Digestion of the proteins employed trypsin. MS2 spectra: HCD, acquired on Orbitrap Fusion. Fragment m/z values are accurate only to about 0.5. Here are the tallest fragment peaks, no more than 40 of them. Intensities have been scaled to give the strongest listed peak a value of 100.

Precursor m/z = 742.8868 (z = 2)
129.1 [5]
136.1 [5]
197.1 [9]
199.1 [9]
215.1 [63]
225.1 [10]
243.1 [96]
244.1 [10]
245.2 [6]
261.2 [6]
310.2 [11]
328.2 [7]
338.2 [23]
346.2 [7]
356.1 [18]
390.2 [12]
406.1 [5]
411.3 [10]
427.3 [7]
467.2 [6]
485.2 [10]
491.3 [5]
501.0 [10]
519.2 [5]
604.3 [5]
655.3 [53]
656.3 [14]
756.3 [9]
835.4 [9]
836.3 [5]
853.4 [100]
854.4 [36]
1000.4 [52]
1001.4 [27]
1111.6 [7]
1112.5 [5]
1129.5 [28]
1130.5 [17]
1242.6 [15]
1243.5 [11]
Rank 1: ELLEFPTPFTYK (almost certain)
Mods: none
Molecular formula: C73H105N13O20
Precursor mass error: -0.6 ppm
Bond coverage: 8 of 11
Observed mass: 1483.759 Da
Specificity: one end was not made by the enzyme
Order taken from the database: E1-L2, P8-F9, Y11-K12
Peak assignments:
mz,ion
129.1,y1-H2O
136.1,imm Y
215.1,a2
225.1,b2-H2O
243.1,b2
310.2,y2
328.2,a3
338.2,b3-H2O
356.1,b3
411.3,y3
427.3,y7^2+
467.2,b4-H2O
485.2,b4
501.0,y8^2+
604.3,a5
655.3,y5
656.3,y5 M+1
756.3,y6
835.4,y7-H2O
853.4,y7
854.4,y7 M+1
1000.4,y8
1001.4,y8 M+1
1111.6,y9-H2O
1129.5,y9
1130.5,y9 M+1
1242.6,y10
1243.5,y10 M+1